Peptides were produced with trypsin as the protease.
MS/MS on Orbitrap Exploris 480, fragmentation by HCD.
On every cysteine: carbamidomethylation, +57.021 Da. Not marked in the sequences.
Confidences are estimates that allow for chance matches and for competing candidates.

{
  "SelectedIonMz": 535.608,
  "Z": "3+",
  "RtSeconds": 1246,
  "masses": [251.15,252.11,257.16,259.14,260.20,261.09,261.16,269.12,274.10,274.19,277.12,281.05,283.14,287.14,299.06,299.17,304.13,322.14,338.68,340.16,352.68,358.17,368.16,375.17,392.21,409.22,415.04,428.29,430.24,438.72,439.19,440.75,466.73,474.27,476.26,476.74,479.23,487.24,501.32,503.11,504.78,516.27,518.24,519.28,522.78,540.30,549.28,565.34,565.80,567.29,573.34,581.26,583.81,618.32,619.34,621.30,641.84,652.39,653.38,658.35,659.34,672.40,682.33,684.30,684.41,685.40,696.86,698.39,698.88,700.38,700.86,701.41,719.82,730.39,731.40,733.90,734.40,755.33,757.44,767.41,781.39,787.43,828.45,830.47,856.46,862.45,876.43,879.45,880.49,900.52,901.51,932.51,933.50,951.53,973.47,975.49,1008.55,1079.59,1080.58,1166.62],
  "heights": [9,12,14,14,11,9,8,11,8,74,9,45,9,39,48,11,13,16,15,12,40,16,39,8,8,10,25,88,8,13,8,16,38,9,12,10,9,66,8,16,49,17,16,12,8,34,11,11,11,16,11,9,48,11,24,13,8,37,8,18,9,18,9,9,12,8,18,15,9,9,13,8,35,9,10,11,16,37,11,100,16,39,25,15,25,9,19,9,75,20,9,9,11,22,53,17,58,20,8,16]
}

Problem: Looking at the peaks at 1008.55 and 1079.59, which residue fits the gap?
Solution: Measured gap 71.04 versus residue mass 71.04: a match to alanine (A).

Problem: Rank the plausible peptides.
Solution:
  GFYASAGAIDSHPALK: 0.99

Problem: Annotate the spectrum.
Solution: 767.41 is y7, 428.29 is y4, 880.49 is y8, 1008.55 is y10, 504.78 is y10(2+), 583.81 is y12(2+), 368.16 is b3, 287.14 is ASAG internal, 652.39 is y6, 540.30 is y11(2+), 619.34 is y13(2+), 951.53 is y9, 1079.59 is y11, 440.75 is y8(2+), 1166.62 is y12, 322.14 is YAS internal, 304.13 is YAS-18 internal, 700.86 is y14(2+), 340.16 is a3, 476.26 is y9(2+), 260.20 is y2, 565.34 is y5, 933.50 is y9-18

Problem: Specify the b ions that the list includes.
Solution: b3.

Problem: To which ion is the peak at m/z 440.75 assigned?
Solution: What appears at m/z 440.75 is y8(2+), namely the last 8 residues (IDSHPALK), charge 2+.